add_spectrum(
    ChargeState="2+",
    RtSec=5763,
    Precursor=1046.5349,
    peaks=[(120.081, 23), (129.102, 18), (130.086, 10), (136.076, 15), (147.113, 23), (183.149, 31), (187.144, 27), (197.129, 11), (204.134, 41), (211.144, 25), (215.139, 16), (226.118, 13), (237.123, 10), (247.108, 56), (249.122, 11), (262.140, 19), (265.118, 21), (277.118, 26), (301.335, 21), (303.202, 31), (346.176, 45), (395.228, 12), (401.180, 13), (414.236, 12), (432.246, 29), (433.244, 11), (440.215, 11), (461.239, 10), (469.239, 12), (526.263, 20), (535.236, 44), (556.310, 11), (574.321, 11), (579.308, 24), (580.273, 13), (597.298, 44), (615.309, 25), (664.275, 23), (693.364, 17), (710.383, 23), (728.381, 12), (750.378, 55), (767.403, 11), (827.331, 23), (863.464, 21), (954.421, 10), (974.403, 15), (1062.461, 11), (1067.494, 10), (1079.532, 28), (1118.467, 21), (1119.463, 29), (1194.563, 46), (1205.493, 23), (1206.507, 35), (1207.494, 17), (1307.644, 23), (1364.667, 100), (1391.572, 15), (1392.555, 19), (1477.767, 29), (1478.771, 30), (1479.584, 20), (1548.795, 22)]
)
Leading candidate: TLGGSQALGLDSEIGNFEVGK
Probability correct: 99%
Calculated monoisotopic mass: 2091.0484 Da
Mass error: +3.3 ppm
Matched intensity: 55%
Cleavages seen: 15 of 20
Protein: Guanine deaminase (Gda, Q9R111)
Precursor neutral mass: 2091.055 Da
Peptide ends: one end was not made by the enzyme
Peak assignments: immonium F 120.081, y1-H2O 129.102, y1-NH3 130.086, y1 147.113, a2 187.144, b2-H2O 197.129, y2 204.134, b2 215.139, internal-FE-CO 249.122, internal-FE 277.118, y3 303.202, y4-H2O 414.236, y4 432.246, b6-H2O 526.263, y5 579.308, b7-H2O 597.298, b7 615.309, y6 693.364, b8-H2O 710.383, b8 728.381, y7 750.378, b9-H2O 767.403, y8 863.464, y10 1079.532, y11 1194.563, y12 1307.644, y13 1364.667, y14 1477.767, y14 13C 1478.771, y15 1548.795

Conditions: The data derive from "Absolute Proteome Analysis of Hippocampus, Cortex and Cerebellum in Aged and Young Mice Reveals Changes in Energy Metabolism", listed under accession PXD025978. Taxon: Mus musculus. The digestion used trypsin. Precursors were fragmented using HCD; instrument: Q Exactive HF.